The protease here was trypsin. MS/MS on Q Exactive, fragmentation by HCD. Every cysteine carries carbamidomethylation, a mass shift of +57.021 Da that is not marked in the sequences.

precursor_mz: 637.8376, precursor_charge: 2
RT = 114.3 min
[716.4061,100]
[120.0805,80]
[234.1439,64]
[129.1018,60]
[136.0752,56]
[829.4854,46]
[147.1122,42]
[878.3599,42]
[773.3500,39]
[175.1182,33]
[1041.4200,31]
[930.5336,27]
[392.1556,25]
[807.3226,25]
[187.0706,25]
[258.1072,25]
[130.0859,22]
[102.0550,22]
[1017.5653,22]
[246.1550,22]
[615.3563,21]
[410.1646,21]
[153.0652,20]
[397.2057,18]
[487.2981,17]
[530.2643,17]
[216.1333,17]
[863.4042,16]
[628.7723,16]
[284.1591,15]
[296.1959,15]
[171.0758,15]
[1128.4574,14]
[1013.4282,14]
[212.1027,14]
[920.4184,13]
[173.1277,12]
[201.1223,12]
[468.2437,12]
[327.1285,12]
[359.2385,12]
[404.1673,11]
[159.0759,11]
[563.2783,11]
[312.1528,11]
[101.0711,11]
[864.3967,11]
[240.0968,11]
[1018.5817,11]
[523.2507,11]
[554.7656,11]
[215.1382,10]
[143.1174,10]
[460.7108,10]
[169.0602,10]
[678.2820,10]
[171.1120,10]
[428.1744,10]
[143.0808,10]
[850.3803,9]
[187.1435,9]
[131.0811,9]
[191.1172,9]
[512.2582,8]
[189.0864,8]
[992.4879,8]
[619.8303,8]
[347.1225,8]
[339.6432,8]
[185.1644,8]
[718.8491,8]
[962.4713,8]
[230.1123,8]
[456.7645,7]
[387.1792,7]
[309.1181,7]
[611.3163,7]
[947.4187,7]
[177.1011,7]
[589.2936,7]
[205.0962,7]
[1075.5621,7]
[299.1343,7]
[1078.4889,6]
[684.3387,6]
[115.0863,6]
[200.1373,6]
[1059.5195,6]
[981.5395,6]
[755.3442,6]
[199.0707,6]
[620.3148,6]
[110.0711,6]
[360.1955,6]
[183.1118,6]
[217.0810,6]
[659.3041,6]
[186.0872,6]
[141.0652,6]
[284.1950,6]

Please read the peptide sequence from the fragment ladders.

Precursor m/z = 637.8376, charge = 2+, neutral mass = 1273.661 Da.

With water plus a proton (19.018) as the starting point, the y ladder from the C-terminus reads:
y1 175.1182: +156.1004 = R
y2 246.1550: +71.0368 = A
y3 359.2385: +113.0835 = L/I
y4 487.2981: +128.0596 = Q
y5 615.3563: +128.0582 = Q
y6 716.4061: +101.0498 = T
y7 829.4854: +113.0793 = L/I
y8 930.5336: +101.0482 = T
y9 1017.5653: +87.0317 = S
Whole peptide (MH+) minus the last y ion: 257.10 = a gap, perhaps A + W, or C(+57.02) + P, or E + Q

b ladder as read from the N-terminus, with a proton (1.007) as the base:
b(n) 187.0706: +186.0633 = a gap, perhaps W, or A + D, or E + G
b(n) 258.1072: +71.0366 = A

From these steps alone: [186.0633 Da]ASTLTQQLAR. L is written for L/I.

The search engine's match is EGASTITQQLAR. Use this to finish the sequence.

186.0633 = EG (calculated 186.064)
Whole peptide: calculated 1273.663 Da, measured 1273.661.

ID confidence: confident
Peak identities: imm(Q) = 101.0711, a1 = 102.0550, a2 = 159.0759, b2-18 = 169.0602, y1 = 175.1182, b2 = 187.0706, a3 = 230.1123, b3-18 = 240.0968, y2 = 246.1550, b3 = 258.1072, b4-18 = 327.1285, y3 = 359.2385, b5-18 = 428.1744, y8-18(2+) = 456.7645, y4 = 487.2981, y5 = 615.3563, y6 = 716.4061, y7 = 829.4854, y8 = 930.5336, y9 = 1017.5653